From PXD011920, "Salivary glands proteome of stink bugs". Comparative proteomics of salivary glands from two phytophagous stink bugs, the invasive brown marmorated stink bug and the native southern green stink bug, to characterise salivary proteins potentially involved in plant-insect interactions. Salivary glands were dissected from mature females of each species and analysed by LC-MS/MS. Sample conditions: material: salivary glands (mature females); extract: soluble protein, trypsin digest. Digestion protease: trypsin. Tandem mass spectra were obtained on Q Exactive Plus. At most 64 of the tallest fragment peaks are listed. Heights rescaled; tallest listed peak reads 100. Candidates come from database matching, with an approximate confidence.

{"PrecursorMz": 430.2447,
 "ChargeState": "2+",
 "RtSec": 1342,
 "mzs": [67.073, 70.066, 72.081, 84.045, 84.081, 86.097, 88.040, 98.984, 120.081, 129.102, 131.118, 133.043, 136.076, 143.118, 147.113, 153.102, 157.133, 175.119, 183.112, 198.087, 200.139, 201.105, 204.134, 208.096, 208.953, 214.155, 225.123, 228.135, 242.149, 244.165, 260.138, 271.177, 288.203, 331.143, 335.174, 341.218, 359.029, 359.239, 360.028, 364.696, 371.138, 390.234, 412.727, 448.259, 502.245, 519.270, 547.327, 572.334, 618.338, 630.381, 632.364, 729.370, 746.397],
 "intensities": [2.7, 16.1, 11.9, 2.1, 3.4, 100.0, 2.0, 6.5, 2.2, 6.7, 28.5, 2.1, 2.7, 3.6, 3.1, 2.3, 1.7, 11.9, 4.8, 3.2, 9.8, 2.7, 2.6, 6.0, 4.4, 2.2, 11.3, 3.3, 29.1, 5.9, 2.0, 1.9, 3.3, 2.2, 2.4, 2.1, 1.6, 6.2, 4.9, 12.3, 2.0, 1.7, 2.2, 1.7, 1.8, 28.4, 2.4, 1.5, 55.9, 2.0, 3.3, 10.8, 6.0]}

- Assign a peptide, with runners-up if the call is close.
  LQVC(+57.02)ALR (almost certain)

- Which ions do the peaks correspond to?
  72.08 = V immonium, 84.05 = Q-NH3 immonium, 86.10 = L/I immonium, 133.04 = C(cam) immonium, 175.12 = y_1, 200.14 = internal-QV-CO, 214.16 = a_2, 225.12 = b_2-NH3, 228.14 = internal-QV, 242.15 = b_2, 260.14 = y_4(2+), 271.18 = y_2-NH3, 288.20 = y_2, 331.14 = internal-VC(+57.02)A, 341.22 = b_3, 359.24 = y_3, 502.25 = y_4-NH3, 519.27 = y_4, 618.34 = y_5, 729.37 = y_6-NH3, 746.40 = y_6

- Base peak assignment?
  m/z 86.097 is L/I immonium: the immonium ion of leucine or isoleucine.